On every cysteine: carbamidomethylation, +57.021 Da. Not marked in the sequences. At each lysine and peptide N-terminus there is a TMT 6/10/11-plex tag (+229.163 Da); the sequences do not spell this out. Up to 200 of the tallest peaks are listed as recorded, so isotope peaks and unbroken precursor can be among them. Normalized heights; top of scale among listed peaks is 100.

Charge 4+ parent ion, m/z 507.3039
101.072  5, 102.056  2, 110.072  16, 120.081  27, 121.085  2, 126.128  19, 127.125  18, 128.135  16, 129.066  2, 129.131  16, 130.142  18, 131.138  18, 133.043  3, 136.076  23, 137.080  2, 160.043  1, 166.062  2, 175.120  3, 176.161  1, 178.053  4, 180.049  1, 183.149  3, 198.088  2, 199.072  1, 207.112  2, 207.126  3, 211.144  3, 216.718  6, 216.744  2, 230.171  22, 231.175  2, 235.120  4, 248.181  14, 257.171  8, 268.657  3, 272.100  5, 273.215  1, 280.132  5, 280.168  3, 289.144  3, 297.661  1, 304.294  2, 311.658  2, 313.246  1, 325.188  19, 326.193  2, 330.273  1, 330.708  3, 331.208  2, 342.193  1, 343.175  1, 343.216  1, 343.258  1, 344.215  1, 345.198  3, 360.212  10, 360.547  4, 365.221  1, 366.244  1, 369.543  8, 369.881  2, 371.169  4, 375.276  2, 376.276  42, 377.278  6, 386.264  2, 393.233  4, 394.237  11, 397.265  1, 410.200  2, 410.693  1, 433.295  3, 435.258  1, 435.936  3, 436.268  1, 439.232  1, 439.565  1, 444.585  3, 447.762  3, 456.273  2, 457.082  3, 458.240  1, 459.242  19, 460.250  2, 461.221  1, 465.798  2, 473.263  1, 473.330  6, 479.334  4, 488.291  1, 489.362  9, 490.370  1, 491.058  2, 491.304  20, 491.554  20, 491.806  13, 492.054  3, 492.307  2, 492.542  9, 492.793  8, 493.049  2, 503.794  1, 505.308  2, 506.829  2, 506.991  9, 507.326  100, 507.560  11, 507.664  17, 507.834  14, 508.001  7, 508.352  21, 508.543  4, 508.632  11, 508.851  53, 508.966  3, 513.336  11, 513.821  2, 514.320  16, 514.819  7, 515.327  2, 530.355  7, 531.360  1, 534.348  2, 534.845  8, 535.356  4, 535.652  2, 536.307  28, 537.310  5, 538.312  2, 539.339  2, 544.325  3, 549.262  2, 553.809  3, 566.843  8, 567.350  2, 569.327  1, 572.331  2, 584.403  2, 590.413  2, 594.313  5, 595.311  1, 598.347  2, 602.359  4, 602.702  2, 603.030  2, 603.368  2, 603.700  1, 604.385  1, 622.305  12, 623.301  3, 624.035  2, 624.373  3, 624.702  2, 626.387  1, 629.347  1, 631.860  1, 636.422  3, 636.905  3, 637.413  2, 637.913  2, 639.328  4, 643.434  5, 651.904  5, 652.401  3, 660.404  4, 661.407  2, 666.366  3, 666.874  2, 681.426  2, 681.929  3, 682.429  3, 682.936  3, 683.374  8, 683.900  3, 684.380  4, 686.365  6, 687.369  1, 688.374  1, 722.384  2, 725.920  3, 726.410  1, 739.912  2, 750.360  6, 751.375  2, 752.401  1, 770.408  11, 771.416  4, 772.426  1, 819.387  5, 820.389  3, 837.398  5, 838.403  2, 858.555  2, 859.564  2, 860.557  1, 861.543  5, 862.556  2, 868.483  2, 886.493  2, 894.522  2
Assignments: y1 376.28; y2 513.34; y2 2+ 257.17; y3 660.40; y3 2+ 330.71; y5 894.52; y5 2+ 447.76; y6 2+ 626.39; y7 2+ 682.94; b1 345.20; b6 2+ 566.84; b8 2+ 683.90; b8 3+ 456.27; parent-CH4SO 4+ 491.30; Imm-H 110.07; Imm-F 120.08; whole tag 230.17; tag reporter 126.13; tag reporter 127.13; tag reporter 128.14; tag reporter 129.13; tag reporter 130.14; tag reporter 131.14; Imm-F iso1 121.09; whole tag iso1 231.18; y3 2+ iso1 331.21; y1 iso1 377.28; parent-CH4SO 4+ iso1 491.55; parent-CH4SO 4+ iso2 491.81; parent-CH4SO 4+ iso3 492.05; b6 2+ iso1 567.35; y3 iso1 661.41
Best match: N[Deamidated]GM[Oxidation]ILKPHFHK - 99%
Molecular formula: C85[13C]12H155N20[15N]3O21S; Calculated mass: 2025.1802 Da; Cleavages seen: 7 of 10; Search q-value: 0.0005; Order not shown by the fragments: G2-I4, P7-H8

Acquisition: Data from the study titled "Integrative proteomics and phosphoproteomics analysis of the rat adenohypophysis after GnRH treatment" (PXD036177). The biological source of the sample is Rattus norvegicus. Recorded for this sample: material: adenohypophysis; multiplexed conditions: negative control and GnRH (gonadorelin) treated. The protease used was trypsin. Run on Q Exactive HF, fragmented with HCD.